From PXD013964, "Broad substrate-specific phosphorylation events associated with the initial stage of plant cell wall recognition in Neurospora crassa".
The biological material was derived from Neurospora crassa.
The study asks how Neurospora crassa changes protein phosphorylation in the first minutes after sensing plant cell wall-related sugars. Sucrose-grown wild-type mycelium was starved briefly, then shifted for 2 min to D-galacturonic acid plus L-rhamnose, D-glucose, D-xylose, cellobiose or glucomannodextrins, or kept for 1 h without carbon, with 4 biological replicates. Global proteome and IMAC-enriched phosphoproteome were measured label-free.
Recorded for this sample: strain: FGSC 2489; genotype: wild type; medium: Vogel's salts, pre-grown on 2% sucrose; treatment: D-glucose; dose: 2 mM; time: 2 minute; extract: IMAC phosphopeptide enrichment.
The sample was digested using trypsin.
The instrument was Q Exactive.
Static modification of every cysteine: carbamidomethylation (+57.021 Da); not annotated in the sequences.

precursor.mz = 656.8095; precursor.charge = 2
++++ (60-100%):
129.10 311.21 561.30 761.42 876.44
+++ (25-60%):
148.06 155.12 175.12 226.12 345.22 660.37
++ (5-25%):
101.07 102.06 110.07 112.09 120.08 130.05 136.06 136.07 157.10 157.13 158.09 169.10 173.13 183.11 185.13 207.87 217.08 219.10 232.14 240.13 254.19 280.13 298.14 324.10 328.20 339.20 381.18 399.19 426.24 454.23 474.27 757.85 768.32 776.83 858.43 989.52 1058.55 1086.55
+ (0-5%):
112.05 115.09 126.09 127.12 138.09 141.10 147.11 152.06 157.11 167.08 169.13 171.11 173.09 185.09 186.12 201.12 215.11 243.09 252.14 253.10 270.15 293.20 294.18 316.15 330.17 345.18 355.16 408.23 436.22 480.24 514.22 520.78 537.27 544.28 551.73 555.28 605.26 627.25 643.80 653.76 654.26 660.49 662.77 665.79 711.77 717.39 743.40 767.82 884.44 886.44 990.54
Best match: GVS[+79.9663]IDTVSELGR, 0.99
Modified residues: phosphorylation on S3
Formula: C51H90N15O23P
Calculated mass: 1311.6072 Da
Share of listed intensity explained: 59%
Bonds covered: 10 of 11
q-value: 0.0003
From protein: Myb-like domain-containing protein (NCU01991, Q7SFP0)
Position in protein: 152-163
Taxon: Neurospora crassa
Stretches of unproven order: G1-V2
Fragment matches:
175.12 y_1
232.14 y_2
345.22 y_3
474.27 y_4
561.30 y_5
660.37 y_6
761.42 y_7
876.44 y_8
989.52 y_9
157.10 b_2
324.10 b_3
157.11 y_1-H2O
158.09 y_1-NH3
215.11 y_2-NH3
328.20 y_3-NH3
544.28 y_5-NH3
743.40 y_7-H2O
858.43 y_8-H2O
1058.55 y_10-H3PO4
226.12 b_3-H3PO4
339.20 b_4-H3PO4
454.23 b_5-H3PO4
555.28 b_6-H3PO4
129.10 a_2
171.11 LG internal
173.13 TV-CO internal
183.11 TV-H2O internal
201.12 TV internal
217.08 DT internal
298.14 DTV-H2O internal
316.15 DTV internal
330.17 IDT internal
102.06 E immonium
112.09 R-NH3 immonium